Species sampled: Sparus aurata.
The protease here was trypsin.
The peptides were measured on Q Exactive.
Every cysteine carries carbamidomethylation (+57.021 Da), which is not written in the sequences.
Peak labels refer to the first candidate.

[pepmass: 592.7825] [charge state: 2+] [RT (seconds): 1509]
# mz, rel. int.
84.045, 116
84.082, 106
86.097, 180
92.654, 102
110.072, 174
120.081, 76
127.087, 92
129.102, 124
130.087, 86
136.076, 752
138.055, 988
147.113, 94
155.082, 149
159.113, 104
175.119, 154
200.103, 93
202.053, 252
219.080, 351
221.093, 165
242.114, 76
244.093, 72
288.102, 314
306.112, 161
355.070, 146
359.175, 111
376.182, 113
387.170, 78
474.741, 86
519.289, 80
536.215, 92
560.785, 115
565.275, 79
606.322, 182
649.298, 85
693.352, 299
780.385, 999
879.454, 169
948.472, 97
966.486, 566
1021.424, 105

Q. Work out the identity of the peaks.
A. 175.119: y1; 519.289: y5; 606.322: y6; 693.352: y7; 780.385: y8; 879.454: y9; 966.486: y10; 219.080: b2; 306.112: b3; 948.472: y10-H2O; 474.741: y10-H2O++; 155.082: b2-CH4SO; 242.114: b3-CH4SO; 288.102: b3-H2O; 387.170: b4-H2O; 560.785: precursor-CH4SO++; 86.097: L/I immonium

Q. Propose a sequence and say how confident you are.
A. AM[Oxidation]SVSSSSSGIR (99%)

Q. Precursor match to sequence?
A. That is an error of +0.1 ppm, since the calculated m/z is 592.7824.

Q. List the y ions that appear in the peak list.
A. y1, y5, y6, y7, y8, y9 and y10.

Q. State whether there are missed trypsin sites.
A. None were missed.